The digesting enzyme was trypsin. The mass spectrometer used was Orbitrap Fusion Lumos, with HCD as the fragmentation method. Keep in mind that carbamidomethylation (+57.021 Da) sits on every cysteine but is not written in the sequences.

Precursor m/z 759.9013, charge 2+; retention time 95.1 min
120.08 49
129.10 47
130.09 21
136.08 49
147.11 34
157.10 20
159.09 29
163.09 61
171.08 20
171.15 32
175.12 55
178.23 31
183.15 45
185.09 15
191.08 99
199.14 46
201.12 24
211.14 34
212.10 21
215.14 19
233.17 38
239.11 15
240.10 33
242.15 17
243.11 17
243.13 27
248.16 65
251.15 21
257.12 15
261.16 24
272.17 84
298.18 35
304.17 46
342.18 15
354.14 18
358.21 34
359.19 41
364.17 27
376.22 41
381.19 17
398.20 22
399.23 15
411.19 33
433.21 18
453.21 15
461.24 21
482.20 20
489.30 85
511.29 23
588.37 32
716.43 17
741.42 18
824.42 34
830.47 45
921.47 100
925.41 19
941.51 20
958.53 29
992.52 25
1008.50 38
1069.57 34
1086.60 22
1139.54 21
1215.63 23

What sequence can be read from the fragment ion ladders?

The 2+ precursor ion, m/z 759.9013, has neutral mass 1517.788 Da.

y ladder, starting at 19.018 for water plus a proton, read from the C-terminus:
y1 147.11: +128.09 = K
y2 248.16: +101.05 = T
y3 376.22: +128.06 = Q
y4 489.30: +113.08 = L/I
y5 588.37: +99.07 = V
y6 716.43: +128.06 = Q
y7 830.47: +114.04 = N
y8 958.53: +128.06 = Q
y9 1086.60: +128.07 = Q
y10 1215.63: +129.03 = E
MH+ exceeds the last y ion by 303.17, corresponding to a mass that would fit F + R

Reading the b ions from the N-terminus, with a proton (1.007) as the start:
b1 191.08: +190.07 = F with the terminal +43.01
b2 304.17: +113.09 = L/I
b3 433.21: +129.04 = E

The match is [+43.0058]-FLEQQNQVLQTK (calculated mass 1517.784 Da). The steps do not tell L from I, so the letters chosen there are not shown by the ladders.

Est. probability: 90%
Peak annotations:
imm(F)	120.08
y1-H2O	129.10
y1-NH3	130.09
y1	147.11
a1	163.09
b1	191.08
y2	248.16
b2	304.17
int(NQV)	342.18
y3-H2O	358.21
y3-NH3	359.19
y3	376.22
b3	433.21
y4	489.30
y5	588.37
y6	716.43
y7	830.47
y8-NH3	941.51
y8	958.53
y9-NH3	1069.57
y9	1086.60
y10	1215.63